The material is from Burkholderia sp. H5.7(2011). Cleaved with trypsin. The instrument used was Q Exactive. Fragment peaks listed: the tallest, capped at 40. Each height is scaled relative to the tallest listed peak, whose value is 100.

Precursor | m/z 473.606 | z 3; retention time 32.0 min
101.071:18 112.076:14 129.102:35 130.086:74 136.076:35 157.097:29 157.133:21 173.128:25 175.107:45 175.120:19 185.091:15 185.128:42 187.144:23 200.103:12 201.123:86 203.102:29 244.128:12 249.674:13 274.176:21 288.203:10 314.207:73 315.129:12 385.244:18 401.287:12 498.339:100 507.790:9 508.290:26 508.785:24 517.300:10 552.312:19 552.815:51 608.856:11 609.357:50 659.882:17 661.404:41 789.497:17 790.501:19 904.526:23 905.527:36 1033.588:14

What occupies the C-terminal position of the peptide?
R, that is, arginine.

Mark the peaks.
175.120 y1 | 288.203 y2 | 401.287 y3 | 498.339 y4 | 249.674 y4²⁺ | 661.404 y5 | 789.497 y6 | 904.526 y7 | 552.312 y9²⁺ | 608.856 y10²⁺ | 203.102 b2 | 507.790 y8-H2O²⁺ | 185.091 b2-H2O | 175.107 a2 | 315.129 internal-AQD | 101.071 Imm-Q | 136.076 Imm-Y

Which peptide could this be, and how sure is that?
{"TTLAQDKYPIIR": "secure, 99%"}

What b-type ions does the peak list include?
b2.

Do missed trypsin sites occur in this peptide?
It contains 1, located after K7.

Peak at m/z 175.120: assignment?
Peak at m/z 175.120, assigned y1: the last residue (R), charge 1+.

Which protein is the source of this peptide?
Phosphoenolpyruvate synthase (DPR02_25205, A0AAQ0JHV1, Burkholderia cepacia), residues 251 to 262 (shared; other genes: 14).